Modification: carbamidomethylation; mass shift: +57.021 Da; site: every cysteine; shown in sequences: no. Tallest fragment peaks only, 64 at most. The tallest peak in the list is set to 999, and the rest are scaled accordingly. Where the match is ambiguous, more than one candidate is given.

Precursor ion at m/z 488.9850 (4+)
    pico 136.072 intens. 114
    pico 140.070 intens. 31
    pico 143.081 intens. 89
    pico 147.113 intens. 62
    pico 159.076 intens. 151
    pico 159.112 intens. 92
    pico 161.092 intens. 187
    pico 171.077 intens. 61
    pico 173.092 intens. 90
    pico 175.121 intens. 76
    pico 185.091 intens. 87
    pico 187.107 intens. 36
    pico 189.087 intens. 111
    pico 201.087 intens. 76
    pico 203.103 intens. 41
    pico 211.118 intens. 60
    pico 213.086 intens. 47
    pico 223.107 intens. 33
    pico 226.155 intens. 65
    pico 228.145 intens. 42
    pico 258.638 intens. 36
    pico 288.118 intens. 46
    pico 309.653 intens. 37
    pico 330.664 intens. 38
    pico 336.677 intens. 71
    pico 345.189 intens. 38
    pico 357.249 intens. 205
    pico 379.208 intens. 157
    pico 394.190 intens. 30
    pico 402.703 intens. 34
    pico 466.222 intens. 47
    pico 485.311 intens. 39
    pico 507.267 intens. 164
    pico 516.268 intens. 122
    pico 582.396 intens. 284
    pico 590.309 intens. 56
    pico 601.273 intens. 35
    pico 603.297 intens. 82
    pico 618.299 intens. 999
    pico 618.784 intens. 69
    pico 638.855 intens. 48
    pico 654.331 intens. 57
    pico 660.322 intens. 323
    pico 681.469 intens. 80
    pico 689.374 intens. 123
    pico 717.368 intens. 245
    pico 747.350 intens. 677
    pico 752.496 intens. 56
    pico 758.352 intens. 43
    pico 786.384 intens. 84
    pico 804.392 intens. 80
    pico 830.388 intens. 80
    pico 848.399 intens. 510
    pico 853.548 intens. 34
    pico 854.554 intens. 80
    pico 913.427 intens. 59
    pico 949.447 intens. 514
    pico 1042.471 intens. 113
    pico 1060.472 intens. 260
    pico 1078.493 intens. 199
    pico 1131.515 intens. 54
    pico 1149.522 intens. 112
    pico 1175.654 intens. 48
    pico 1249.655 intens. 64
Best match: ARFDQVSAETTSGSHGFR, probability 99%
Formula: C82H125N27O29 | Precursor error: -1.4 ppm | Share of listed intensity explained: 71% | Cleavages seen: 13 of 17 | Protein match: Kinase (SMACR_01035, A0A8S8ZUU4) | Protein positions: 172-189 | Neutral mass: 1951.911 Da | Residues the ladder does not order: A1-R2, F3-Q5, G16-F17
Peak assignments: 175.121 y1, 379.208 y3, 516.268 y4, 258.638 y4^2+, 603.297 y5, 660.322 y6, 330.664 y6^2+, 747.350 y7, 848.399 y8, 949.447 y9, 1078.493 y10, 1149.522 y11, 618.784 y12^2+, 228.145 b2, 618.299 b5, 309.653 b5^2+, 717.368 b6, 804.392 b7, 402.703 b7^2+, 830.388 y8-H2O, 466.222 y9-H2O^2+, 1060.472 y10-H2O, 1131.515 y11-H2O, 211.118 b2-NH3, 601.273 b5-NH3, 786.384 b7-H2O, 394.190 b7-NH3^2+, 689.374 a6, 159.076 int SA, 159.112 int VS-CO, 173.092 int AE-CO, 185.091 int TT-H2O, 187.107 int VS, 201.087 int AE, 203.103 int TT, 288.118 int SAE
Apparently also in the isolation window: TSTSSM(ox)TAVPKPLK [z=3] - 147.113 y1, 189.087 b2, 357.249 y3, 582.396 y5, 681.469 y6, 853.548 y8

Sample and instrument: Organism(s): Sordaria macrospora. Recorded for this sample: strain: R19027 (wild type); genotype: wild type; genome: PRJNA391581; material: mycelium; time: 7 days; medium: BMM liquid medium; method: trypsin digestion, pH 8. The proteins had been digested by trypsin.